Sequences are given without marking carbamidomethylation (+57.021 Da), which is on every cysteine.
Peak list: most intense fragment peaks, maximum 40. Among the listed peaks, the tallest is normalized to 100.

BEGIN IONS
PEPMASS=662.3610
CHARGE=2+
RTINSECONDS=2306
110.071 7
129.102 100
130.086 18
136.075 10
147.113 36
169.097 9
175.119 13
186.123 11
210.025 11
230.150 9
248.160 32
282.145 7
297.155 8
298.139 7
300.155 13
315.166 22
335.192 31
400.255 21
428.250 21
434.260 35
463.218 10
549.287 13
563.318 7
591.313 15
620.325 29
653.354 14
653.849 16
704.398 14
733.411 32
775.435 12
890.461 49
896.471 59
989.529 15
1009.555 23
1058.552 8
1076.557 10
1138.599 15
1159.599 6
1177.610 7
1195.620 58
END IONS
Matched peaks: {"y1": 147.113, "y2": 248.160, "y3": 335.192, "y4": 434.260, "y5": 549.287, "y6": 620.325, "y7": 733.411, "y8": 896.471, "y9": 1009.555, "y10": 1138.599, "y11": 1195.620, "b2": 186.123, "b3": 315.166, "b4": 428.250, "b5": 591.313, "b6": 704.398, "b7": 775.435, "b8": 890.461, "b9": 989.529, "b10": 1076.557, "b11": 1177.610, "y1-H2O": 129.102, "y1-NH3": 130.086, "y2-H2O": 230.150, "b2-NH3": 169.097, "b3-H2O": 297.155, "b3-NH3": 298.139, "b10-H2O": 1058.552, "b11-H2O": 1159.599, "a4": 400.255, "a5": 563.318, "parent-H2O²⁺": 653.354, "parent-NH3²⁺": 653.849, "int GEI-H2O": 282.145, "int GEI": 300.155, "int GEIY": 463.218, "imm Y": 136.075}
Call: KGEIYLADVSTK, very strong, 99%
PTMs: none
Chemical formula: C59H98N14O20
Calculated mass: 1322.7082 Da
Error: -0.6 ppm
Stretches of unproven order: none

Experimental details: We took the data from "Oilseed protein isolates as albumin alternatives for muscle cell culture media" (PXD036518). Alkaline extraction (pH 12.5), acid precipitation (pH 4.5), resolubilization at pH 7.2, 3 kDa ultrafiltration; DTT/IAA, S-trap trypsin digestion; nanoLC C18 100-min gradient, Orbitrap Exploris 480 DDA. Experimental condition: organism: Glycine max; material: soybean protein isolate; extract: alkaline extraction, acid precipitation, soluble at pH 7.2, ultrafiltration 3 kDa. Digested with trypsin. Fragmentation: HCD; instrument: Orbitrap Exploris 480.